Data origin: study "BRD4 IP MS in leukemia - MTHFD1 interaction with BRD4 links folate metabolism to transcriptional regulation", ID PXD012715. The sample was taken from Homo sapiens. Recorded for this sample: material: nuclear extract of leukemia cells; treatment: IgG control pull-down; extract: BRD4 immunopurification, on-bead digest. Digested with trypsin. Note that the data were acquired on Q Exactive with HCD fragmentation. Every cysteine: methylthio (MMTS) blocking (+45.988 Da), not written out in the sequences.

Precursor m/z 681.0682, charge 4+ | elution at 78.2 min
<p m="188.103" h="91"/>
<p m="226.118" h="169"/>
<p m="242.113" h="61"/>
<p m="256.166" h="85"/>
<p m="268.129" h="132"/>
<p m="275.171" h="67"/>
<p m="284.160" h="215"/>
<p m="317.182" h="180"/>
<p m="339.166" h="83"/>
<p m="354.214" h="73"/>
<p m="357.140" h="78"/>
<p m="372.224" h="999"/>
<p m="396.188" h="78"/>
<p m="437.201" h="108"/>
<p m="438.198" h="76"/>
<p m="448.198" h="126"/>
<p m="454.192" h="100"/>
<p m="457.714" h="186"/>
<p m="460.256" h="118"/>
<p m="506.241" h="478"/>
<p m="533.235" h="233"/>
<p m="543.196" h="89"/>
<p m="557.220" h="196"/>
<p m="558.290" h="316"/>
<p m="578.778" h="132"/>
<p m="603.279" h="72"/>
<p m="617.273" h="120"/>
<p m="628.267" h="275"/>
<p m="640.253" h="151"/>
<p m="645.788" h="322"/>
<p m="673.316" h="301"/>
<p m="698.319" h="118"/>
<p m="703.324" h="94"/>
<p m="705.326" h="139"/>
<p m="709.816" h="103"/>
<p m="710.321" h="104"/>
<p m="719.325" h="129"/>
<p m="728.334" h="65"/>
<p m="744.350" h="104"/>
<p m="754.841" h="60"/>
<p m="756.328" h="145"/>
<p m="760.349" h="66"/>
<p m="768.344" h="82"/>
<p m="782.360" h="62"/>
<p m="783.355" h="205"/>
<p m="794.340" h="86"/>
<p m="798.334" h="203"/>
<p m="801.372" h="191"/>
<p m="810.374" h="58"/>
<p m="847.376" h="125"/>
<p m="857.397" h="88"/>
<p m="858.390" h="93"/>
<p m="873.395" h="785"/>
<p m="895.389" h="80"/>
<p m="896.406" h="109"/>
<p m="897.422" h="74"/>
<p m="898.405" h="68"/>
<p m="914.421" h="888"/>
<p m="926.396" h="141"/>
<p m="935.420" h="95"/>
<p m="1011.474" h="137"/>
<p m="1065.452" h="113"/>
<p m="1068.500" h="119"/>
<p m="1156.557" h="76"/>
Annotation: 673.316 y7+ | 744.350 y8+ | 783.355 y9-H2O+ | 801.372 y9+ | 857.397 b9+ | 895.389 y20-H2O++ | 896.406 b10-H2O+ | 914.421 b10+ | 1011.474 b11+
First choice: GFSGLQGPP[+15.9949]GPP[+15.9949]GSPGEQGPSGASGP[+15.9949]AGP[+15.9949]R 15%; alternatively GFSGLQGPP[+15.9949]GPPGSP[+15.9949]GEQGPSGASGP[+15.9949]AGP[+15.9949]R 15%
Precursor neutral mass: 2720.244 Da